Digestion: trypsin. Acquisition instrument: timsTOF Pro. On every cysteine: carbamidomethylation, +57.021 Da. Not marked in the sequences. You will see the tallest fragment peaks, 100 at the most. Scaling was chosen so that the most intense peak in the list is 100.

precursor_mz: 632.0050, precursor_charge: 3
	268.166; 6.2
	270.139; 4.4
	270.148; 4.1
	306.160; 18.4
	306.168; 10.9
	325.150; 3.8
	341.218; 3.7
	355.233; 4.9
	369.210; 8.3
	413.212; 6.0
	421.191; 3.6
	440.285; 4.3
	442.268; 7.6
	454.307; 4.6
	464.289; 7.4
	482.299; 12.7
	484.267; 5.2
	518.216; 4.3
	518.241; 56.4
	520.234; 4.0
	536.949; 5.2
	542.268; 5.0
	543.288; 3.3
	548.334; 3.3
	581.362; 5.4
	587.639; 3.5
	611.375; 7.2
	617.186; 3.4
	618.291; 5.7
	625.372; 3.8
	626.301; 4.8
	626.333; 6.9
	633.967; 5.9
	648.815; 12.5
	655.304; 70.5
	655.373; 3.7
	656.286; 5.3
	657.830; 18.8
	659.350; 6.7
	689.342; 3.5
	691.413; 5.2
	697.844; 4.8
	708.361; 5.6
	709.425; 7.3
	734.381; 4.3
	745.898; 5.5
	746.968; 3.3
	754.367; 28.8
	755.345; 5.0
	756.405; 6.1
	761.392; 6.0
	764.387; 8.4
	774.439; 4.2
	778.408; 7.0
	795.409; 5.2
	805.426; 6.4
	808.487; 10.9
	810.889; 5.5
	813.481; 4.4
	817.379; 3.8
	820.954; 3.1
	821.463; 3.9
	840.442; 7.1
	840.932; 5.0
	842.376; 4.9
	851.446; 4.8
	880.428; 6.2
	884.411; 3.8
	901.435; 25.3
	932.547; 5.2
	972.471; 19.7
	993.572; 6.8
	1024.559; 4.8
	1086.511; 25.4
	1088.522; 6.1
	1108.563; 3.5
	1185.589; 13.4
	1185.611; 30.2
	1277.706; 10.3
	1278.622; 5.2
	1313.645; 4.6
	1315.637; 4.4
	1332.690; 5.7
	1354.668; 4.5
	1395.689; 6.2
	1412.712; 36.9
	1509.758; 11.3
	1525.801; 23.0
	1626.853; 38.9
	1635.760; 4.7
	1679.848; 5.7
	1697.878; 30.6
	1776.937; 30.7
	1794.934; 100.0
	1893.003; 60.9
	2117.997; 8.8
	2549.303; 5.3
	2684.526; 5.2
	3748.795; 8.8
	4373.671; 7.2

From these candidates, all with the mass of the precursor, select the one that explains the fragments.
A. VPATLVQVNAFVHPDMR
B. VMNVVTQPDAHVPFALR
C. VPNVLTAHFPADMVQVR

Select A (VPATLVQVNAFVHPDMR).

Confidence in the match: firm
Ions assigned:
mz,ion
268.166,b3
306.160,y2
341.218,a4
369.210,b4
413.212,QVNA internal
421.191,y3
440.285,LVQV internal
442.268,TLVQ internal
464.289,b5-H2O
482.299,b5
518.241,y4
581.362,b6
626.333,precursor-NH3³⁺
648.815,y11-NH3²⁺
655.304,y5
691.413,b7-H2O
697.844,y12-H2O²⁺
709.425,b7
754.367,y6
808.487,b8
840.442,y15-H2O²⁺
840.932,y15-NH3²⁺
851.446,b16-H2O²⁺
884.411,y7-NH3
901.435,y7
972.471,y8
993.572,b10
1086.511,y9
1185.589,y10
1313.645,y11
1395.689,y12-NH3
1412.712,y12
1525.801,y13
1626.853,y14
1679.848,y15-H2O
1697.878,y15
1776.937,y16-H2O
1794.934,y16